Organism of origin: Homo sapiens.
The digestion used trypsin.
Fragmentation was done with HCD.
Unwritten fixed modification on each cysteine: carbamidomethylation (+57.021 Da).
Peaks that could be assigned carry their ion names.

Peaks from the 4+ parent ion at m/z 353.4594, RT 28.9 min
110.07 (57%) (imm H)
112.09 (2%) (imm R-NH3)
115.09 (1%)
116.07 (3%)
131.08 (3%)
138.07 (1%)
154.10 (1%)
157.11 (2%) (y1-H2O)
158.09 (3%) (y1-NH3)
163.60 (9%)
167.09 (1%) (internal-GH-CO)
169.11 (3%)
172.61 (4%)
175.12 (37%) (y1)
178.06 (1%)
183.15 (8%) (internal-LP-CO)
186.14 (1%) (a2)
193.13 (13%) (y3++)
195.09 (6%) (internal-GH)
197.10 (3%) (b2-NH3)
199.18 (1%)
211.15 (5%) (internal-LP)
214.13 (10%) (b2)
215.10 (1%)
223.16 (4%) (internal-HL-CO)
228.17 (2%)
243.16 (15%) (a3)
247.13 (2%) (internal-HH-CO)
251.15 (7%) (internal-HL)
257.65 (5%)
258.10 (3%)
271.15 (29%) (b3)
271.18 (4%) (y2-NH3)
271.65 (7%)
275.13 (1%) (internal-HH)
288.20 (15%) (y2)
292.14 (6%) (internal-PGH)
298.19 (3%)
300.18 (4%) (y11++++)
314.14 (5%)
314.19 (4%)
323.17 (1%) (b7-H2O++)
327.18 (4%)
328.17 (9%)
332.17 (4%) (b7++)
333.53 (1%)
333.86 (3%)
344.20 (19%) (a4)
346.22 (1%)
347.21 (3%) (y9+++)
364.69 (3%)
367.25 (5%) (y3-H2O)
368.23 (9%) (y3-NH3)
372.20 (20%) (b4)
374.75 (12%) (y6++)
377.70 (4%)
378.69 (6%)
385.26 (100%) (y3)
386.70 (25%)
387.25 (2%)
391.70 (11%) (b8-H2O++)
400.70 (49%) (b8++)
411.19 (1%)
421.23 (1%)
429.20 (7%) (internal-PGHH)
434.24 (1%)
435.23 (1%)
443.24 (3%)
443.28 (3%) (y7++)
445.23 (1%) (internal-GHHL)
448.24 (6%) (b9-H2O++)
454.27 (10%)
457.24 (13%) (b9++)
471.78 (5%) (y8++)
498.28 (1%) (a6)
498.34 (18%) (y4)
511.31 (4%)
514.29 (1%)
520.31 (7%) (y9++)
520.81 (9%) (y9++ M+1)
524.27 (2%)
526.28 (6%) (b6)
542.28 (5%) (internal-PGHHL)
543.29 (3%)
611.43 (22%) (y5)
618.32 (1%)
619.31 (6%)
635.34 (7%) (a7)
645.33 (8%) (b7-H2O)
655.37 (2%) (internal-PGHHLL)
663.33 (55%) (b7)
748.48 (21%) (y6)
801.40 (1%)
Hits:
1. RGGTPGHHLLPLR | 99%
Elemental formula: C62H103N23O15
Calculated monoisotopic mass: 1409.8004 Da
Precursor error: +5.7 ppm
Intensity explained: 82%
Neutral mass: 1409.808 Da
Order taken from the database: R1-G2